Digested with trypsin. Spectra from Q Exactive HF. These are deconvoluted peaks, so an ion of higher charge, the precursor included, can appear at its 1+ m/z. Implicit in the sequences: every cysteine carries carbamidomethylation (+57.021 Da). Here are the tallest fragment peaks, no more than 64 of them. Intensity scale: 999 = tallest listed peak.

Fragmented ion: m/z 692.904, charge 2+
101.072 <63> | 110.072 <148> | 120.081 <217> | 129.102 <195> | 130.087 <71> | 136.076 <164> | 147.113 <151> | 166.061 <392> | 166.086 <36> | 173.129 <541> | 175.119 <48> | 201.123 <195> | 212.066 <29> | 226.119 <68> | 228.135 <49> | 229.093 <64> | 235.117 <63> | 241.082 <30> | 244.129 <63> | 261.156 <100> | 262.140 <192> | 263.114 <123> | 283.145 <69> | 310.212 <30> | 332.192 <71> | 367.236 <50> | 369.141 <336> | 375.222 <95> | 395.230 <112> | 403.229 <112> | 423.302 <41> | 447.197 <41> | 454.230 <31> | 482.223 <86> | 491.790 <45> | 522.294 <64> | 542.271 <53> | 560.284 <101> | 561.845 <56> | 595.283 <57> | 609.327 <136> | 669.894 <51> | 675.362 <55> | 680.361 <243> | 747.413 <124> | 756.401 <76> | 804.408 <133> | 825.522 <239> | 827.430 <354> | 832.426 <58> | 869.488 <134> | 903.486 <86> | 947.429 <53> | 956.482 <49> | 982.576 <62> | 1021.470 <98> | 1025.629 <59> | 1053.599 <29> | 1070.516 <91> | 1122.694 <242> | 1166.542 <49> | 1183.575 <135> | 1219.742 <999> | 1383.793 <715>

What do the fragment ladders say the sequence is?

The neutral mass of the precursor (m/z 692.904, 2+) is 1383.793 Da.

The y series is read from the C-terminus and starts from water plus a proton (19.018):
y1 147.113: +128.095 = K
y2 261.156: +114.043 = N
y3 332.192: +71.036 = A
y4 403.229: +71.037 = A
y ion 825.522: +422.293 = an unresolved gap
y ion 1025.629: +200.107 = perhaps L/I + S, or T + V (order unknown)
y ion 1122.694: +97.065 = P
y ion 1219.742: +97.048 = P
End of the y ladder to MH+: 165.06 = H with the terminal +27.99

b series, reading in from the N-terminus, initial value a proton (1.007):
b1 166.061: +165.054 = H with the terminal +27.99
b2 263.114: +97.053 = P
b4 447.197: +184.083 = perhaps P + S (order unknown)
b5 560.284: +113.087 = L/I
b7 756.401: +196.117 = perhaps P + V (order unknown)
b8 869.488: +113.087 = L/I
b9 982.576: +113.088 = L/I
b10 1053.599: +71.023 = A
From the last b ion to the whole peptide (MH+ - H2O): 313.19 = an unresolved gap

Across the two ladders, b 447.197 to the complement of y 1025.629: 87.02 = S

What the steps support is [Formyl]-HPPSL{196.117}LLAANK; they leave the rest open. L = Leu or Ile.

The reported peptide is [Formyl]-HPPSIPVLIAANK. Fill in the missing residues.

PV weighs 196.121, for the gap of 196.117.
Calculated mass 1383.787 Da; observed 1383.793 Da.

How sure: probable
Explained peaks: 147.113 = y1, 261.156 = y2, 332.192 = y3, 403.229 = y4, 825.522 = y8, 1025.629 = y10, 1122.694 = y11, 561.845 = y11++, 1219.742 = y12, 166.061 = b1, 263.114 = b2, 447.197 = b4, 560.284 = b5, 756.401 = b7, 869.488 = b8, 982.576 = b9, 491.790 = b9++, 1053.599 = b10, 129.102 = y1-H2O, 130.087 = y1-NH3, 244.129 = y2-NH3, 542.271 = b5-H2O, 235.117 = a2, 310.212 = IPV internal, 395.230 = PPSI internal, 110.072 = imm H